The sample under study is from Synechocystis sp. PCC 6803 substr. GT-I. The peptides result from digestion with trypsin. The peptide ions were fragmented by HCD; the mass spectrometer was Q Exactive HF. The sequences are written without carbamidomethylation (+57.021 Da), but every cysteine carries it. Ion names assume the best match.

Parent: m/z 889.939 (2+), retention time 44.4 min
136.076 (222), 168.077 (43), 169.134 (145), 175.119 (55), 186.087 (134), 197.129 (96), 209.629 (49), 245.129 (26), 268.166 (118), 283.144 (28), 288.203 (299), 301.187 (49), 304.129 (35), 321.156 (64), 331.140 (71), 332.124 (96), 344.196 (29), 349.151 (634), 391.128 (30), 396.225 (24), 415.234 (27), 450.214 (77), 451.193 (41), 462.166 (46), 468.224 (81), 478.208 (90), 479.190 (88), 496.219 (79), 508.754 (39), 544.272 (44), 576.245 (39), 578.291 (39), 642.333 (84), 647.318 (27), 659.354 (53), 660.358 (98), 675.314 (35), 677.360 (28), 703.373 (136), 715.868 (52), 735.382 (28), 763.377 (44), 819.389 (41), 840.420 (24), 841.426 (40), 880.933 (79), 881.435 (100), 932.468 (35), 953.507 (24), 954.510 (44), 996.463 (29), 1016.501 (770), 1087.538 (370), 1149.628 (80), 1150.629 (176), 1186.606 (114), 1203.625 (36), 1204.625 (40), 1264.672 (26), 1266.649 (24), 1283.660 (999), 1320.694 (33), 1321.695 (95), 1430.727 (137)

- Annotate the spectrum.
  1283.660 [y12] | 1016.501 [y9] | 349.151 [b3] | 1087.538 [y10] | 288.203 [y2] | 136.076 [immonium Y] | 169.134 [int(PV-CO)] | 1430.727 [y13] | 703.373 [y6] | 186.087 [b2] | 268.166 [int(PVA)] | 1186.606 [y11] | 881.435 [precursor-H2O 2+ 13C] | 197.129 [int(PV)] | 332.124 [b3-NH3] | 478.208 [b4-H2O] | 479.190 [b4-NH3] | 642.333 [y12 2+] | 468.224 [a4] | 496.219 [b4] | 880.933 [precursor-H2O 2+] | 331.140 [b3-H2O] | 321.156 [a3] | 175.119 [y1] | 715.868 [y13 2+] | 544.272 [y10 2+] | 763.377 [b7] | 168.077 [b2-H2O] | 508.754 [y9 2+] | 576.245 [b5-NH3] | 675.314 [b6-NH3] | 344.196 [int(FPV)] | 735.382 [a7] | 415.234 [int(FPVA)] | 245.129 [int(FP)]

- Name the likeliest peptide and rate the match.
  QGYFPVAPTDTAQDIR (99%)

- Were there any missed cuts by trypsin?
  Zero missed sites.

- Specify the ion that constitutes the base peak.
  At m/z 1283.660: y12, corresponding to the last 12 residues (PVAPTDTAQDIR), charge 1+.